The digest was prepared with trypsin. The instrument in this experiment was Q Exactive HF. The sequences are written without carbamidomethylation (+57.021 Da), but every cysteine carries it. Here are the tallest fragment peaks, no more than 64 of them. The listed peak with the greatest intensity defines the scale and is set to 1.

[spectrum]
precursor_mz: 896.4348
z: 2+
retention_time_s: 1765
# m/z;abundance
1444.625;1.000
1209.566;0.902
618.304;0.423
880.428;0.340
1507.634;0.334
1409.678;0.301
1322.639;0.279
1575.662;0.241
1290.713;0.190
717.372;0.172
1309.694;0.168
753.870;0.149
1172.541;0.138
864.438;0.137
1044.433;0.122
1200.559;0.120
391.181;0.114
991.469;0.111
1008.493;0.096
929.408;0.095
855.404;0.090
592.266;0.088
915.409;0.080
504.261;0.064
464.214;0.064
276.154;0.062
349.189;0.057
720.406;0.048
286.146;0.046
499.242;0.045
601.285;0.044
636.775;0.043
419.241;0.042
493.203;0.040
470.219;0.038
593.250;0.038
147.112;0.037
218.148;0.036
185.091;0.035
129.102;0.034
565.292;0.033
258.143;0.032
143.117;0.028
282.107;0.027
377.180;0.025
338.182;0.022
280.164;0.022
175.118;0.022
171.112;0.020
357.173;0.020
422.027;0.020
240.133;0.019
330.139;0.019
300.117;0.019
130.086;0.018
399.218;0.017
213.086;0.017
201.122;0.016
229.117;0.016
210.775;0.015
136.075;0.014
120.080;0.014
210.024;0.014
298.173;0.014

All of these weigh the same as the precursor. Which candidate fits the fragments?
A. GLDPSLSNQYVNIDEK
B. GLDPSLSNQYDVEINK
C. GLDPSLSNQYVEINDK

Chosen: A (GLDPSLSNQYVNIDEK). b and y ions with a match: 14 for A, 10 for B and 11 for C.

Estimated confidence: 0.99
Annotation:
y1-H2O 129.102
y1-NH3 130.086
imm Y 136.075
a2 143.117
y1 147.112
b2 171.112
int. PS 185.091
int. SL 201.122
int. DP 213.086
int. LD 229.117
a3 258.143
y2 276.154
int. PSL-H2O 280.164
int. DPS-H2O 282.107
int. PSL 298.173
int. DPS 300.117
int. SNQ 330.139
int. YVN 377.180
y3 391.181
b5 470.219
int. SNQY 493.203
y4 504.261
b6-H2O 565.292
y5-NH3 601.285
y5 618.304
y6 717.372
y13²⁺ 753.870
y7 880.428
y8-NH3 991.469
y8 1008.493
y10 1209.566
y11 1322.639
y12 1409.678